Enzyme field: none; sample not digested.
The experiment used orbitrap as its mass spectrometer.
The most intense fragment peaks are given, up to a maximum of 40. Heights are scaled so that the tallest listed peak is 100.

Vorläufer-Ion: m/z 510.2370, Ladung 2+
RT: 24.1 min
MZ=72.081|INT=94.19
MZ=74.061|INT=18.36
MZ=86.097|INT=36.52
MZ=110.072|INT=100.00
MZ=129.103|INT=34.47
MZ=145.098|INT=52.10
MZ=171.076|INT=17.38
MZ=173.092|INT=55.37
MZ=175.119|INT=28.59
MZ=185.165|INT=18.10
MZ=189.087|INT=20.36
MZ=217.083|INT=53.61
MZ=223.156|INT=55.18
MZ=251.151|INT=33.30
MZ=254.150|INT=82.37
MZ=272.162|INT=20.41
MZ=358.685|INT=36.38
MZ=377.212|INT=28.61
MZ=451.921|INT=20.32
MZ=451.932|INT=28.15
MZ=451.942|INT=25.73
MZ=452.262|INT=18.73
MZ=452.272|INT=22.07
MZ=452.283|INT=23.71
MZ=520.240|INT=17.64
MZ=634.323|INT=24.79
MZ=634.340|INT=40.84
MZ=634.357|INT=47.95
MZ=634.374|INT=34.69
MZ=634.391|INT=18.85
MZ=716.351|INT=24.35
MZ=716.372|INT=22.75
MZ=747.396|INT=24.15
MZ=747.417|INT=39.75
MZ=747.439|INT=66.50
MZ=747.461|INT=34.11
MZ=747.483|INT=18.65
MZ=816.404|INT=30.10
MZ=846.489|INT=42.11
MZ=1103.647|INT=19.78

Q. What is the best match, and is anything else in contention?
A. TDSPVSEER (confidence 0.95)

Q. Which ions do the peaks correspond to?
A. [(175.119, "y1+"), (520.240, "y4+"), (716.351, "y6+"), (358.685, "y6++"), (217.083, "b2+"), (74.061, "a1+"), (189.087, "a2+"), (72.081, "imm V")]

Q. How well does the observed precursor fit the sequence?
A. The calculated value is m/z 510.2356, and the resulting error is +2.7 ppm.

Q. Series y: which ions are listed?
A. y1, y4 and y6.